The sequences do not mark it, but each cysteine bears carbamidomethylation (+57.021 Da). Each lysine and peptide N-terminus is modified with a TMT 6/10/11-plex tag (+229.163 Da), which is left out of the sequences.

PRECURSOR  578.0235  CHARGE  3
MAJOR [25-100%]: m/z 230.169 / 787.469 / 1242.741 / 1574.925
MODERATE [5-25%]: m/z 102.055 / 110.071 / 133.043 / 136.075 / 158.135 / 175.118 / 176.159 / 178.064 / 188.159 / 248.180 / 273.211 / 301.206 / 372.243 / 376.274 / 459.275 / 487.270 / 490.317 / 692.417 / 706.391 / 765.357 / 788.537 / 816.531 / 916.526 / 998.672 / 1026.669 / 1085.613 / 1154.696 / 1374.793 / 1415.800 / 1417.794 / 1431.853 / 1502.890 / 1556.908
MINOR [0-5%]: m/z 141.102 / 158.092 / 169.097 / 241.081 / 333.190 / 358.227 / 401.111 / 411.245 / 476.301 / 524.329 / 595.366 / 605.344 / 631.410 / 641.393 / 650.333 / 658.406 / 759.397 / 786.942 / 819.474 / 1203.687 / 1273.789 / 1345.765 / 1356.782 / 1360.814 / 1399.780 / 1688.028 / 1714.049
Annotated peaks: y1 376.274 | y2 490.317 | y3 605.344 | y4 706.391 | y5 819.474 | y6 916.526 | y7 1273.789 | y8 1360.814 | y9 1431.853 | b1 301.206 | b2 372.243 | b3 459.275 | b4 816.531 | b6 1026.669 | b8 1242.741 | b9 1356.782 | a1 273.211 | a4 788.537 | a6 998.672 | intact tag 230.169
Ranking:
- AASKPLTDNK	99%
Modifications: only the fixed ones
Precursor error: -0.7 ppm
Explained intensity: 39%
Bonds covered: 9 of 9
Protein: VWFA domain-containing protein (NEMVEDRAFT_v1g207953, A7S7E3)
Position in protein: 1369-1378
Organism: Nematostella vectensis
Measured neutral mass: 1731.049 Da

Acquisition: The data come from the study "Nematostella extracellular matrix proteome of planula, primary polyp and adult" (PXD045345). Material from Nematostella vectensis was analysed. Experimental condition: material: decellularized mesoglea (extracellular matrix). Protease used: trypsin. The measurements were made on Q Exactive.